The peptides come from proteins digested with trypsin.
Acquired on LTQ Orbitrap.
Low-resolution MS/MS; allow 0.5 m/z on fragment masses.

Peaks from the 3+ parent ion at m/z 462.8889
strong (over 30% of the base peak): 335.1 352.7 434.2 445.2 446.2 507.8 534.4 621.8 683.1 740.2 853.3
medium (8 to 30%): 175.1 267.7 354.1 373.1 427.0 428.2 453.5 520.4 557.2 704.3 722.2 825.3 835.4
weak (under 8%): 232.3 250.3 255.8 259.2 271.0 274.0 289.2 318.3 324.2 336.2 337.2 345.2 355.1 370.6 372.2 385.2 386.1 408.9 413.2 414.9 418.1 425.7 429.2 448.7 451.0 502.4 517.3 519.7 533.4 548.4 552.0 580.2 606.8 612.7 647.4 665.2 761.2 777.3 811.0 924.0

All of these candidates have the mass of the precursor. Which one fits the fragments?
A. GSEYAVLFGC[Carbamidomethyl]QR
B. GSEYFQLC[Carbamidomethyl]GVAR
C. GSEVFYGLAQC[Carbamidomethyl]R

Choose C, GSEVFYGLAQC[Carbamidomethyl]R.

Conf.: 0.99
Peak labels:
* 175.1 = y1
* 267.7 = y4(2+)
* 274.0 = b3
* 335.1 = y2
* 352.7 = y6(2+)
* 370.6 = b7(2+)
* 373.1 = b4
* 427.0 = b8(2+)
* 434.2 = y7(2+)
* 445.2 = y3-18
* 446.2 = y3-18 13C
* 507.8 = y8(2+)
* 520.4 = b5
* 534.4 = y4
* 557.2 = y9(2+)
* 606.8 = b11(2+)
* 621.8 = y10(2+)
* 647.4 = y5
* 683.1 = b6
* 704.3 = y6
* 722.2 = b7-18
* 740.2 = b7
* 835.4 = b8-18
* 853.3 = b8